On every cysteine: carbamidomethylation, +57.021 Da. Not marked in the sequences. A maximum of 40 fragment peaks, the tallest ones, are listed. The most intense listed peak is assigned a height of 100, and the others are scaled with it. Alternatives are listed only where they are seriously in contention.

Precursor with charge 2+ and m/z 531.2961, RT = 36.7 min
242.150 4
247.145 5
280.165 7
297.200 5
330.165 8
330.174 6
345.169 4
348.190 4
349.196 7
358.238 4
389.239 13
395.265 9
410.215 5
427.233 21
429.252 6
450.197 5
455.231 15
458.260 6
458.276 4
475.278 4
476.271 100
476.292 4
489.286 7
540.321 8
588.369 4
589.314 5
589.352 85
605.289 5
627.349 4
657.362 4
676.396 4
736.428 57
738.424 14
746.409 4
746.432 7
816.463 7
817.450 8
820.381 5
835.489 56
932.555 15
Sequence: EPVFISIQ(deam)K - confident, 98%
Mass error: -2.6 ppm; Bonds covered: 6 of 8; From protein: ExbD-family protein (CCNA_00324, A0A0H3C4A4); Neutral mass: 1060.578 Da; Order not fixed by the main ion series: I7-K9
Assigned peaks:
| m/z | ion |
|---|---|
| 476.271 | y(4) |
| 589.352 | y(5) |
| 736.428 | y(6) |
| 835.489 | y(7) |
| 455.231 | b(4)-H2O |
| 932.555 | y(8) |
| 389.239 | y(3) |
| 330.165 | int SIQ(deam) |
| 458.260 | y(4)-H2O |
| 247.145 | int VF |
| 348.190 | int FIS |

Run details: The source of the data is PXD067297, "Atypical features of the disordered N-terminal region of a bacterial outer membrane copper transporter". Source species: Caulobacter vibrioides NA1000. The sample: strain: NA1000; medium: PYE. The peptides result from digestion with trypsin. These spectra were measured on timsTOF Pro.